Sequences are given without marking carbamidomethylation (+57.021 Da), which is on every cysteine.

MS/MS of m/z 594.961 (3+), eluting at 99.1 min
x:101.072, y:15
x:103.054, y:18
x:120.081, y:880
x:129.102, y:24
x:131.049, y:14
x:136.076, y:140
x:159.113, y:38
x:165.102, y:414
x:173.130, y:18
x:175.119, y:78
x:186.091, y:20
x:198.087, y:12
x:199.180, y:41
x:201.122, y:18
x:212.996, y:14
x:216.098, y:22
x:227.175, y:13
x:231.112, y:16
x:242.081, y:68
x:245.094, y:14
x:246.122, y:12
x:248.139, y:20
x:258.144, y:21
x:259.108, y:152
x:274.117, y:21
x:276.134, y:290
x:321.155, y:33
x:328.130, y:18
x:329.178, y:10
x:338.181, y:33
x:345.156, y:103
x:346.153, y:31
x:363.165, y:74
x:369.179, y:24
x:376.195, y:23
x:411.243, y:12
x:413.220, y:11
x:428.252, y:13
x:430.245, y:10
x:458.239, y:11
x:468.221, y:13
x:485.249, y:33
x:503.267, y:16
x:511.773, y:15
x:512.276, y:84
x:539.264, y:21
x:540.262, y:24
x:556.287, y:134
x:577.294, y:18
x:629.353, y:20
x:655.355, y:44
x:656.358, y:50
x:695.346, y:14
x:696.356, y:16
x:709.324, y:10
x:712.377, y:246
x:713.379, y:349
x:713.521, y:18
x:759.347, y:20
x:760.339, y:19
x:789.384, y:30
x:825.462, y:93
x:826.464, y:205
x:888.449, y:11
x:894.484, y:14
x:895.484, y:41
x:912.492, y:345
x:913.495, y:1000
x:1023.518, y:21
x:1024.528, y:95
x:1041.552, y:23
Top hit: SVPM[Oxidation]STYLVCFAVHR
How sure: strong
Other possibilities: none
Elemental formula: C79H123N21O22S2
Intensity explained: 21%
Measured neutral mass: 1781.861 Da
Order taken from the database: S1-L8, F11-A12, V13-H14
Explained peaks:
y1: 175.119
y3: 411.243
y5: 629.353
y6: 789.384
y7: 888.449
a2: 159.113
PM[Oxidation]STYL internal: 709.324
immonium F: 120.081
immonium Y: 136.076

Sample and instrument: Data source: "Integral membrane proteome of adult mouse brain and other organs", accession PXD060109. The sample was prepared from Mus musculus. The peptides result from digestion with trypsin.